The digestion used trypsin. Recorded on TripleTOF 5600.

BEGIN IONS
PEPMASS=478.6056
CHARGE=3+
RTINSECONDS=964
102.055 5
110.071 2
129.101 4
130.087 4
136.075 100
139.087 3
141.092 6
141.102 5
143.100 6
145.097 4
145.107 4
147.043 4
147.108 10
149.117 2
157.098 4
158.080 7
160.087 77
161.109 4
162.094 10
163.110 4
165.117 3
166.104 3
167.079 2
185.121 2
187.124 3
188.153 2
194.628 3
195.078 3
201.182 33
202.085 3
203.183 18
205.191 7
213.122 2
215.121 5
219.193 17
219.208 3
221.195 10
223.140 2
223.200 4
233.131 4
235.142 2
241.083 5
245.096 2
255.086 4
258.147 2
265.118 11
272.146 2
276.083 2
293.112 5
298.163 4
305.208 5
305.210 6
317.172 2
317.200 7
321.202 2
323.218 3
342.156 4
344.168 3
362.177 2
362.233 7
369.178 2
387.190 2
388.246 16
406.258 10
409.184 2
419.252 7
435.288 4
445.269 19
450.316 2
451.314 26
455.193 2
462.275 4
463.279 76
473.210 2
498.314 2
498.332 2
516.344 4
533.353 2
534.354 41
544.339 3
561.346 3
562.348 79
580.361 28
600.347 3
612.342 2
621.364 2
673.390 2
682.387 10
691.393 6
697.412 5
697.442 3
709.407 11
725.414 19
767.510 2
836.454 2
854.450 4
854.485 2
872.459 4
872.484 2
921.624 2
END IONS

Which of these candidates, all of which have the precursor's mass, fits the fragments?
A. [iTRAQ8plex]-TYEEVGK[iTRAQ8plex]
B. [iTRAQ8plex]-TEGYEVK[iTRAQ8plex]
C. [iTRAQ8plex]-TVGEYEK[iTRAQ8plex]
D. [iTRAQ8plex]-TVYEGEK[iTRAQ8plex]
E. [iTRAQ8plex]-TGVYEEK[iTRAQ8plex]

Option E.

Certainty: confident, 99%
Marked peaks:
ion	m/z
immonium Y	136.075
b3+	562.348
b2+	463.279
a3+	534.354
y2+	580.361
y1+	451.314
b2-H2O+	445.269
b4+	725.414
YE-CO internal	265.118
y3+	709.407
b1+	406.258
y3-H2O+	691.393
tag ion	305.210
YE internal	293.112
a4+	697.412
immonium E	102.055
GV-CO internal	129.101
y4+	872.459
GV internal	157.098
b5+	854.450
a2+	435.288
b3-H2O+	544.339
b5-H2O+	836.454